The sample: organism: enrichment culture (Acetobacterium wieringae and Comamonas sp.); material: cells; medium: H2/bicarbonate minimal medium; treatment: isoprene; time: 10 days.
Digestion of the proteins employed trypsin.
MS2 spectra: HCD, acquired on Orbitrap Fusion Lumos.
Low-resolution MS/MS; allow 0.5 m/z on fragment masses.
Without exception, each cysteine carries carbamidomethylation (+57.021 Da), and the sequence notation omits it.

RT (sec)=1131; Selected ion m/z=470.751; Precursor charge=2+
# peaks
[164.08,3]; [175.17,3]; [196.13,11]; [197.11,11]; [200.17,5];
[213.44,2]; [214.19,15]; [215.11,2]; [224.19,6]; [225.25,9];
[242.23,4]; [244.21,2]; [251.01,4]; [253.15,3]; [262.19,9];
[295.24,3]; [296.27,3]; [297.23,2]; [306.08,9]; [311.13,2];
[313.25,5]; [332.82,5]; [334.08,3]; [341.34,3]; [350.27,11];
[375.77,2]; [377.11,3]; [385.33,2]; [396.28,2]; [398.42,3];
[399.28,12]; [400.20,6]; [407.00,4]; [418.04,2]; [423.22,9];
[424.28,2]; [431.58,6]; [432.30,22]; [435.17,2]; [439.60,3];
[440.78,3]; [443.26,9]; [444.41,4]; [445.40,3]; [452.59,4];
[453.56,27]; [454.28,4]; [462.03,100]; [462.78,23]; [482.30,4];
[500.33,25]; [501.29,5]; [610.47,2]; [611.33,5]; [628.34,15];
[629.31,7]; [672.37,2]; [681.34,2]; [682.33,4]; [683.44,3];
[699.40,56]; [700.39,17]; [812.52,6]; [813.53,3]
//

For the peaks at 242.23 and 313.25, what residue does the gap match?
Gap of 71.02 observed, consistent with residue mass 71.04 for alanine (A).

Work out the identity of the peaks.
462.03 -> prec-H2O 2+, 699.40 -> y6, 500.33 -> y4, 700.39 -> y6 isotope, 628.34 -> y5, 214.19 -> a2, 399.28 -> y3, 350.27 -> y6 2+, 225.25 -> b2-NH3, 262.19 -> y2, 423.22 -> b4-H2O, 629.31 -> y5 isotope, 812.52 -> y7, 224.19 -> b2-H2O, 313.25 -> b3, 501.29 -> y4 isotope, 611.33 -> y5-NH3, 242.23 -> b2, 482.30 -> y4-H2O, 295.24 -> b3-H2O, 175.17 -> y1, 813.53 -> y7 isotope, 244.21 -> y2-H2O, 681.34 -> y6-H2O

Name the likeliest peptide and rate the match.
#1 QLAQTHSR, probability 99%

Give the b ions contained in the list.
b2 and b3.

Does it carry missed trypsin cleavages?
Missed sites: 0.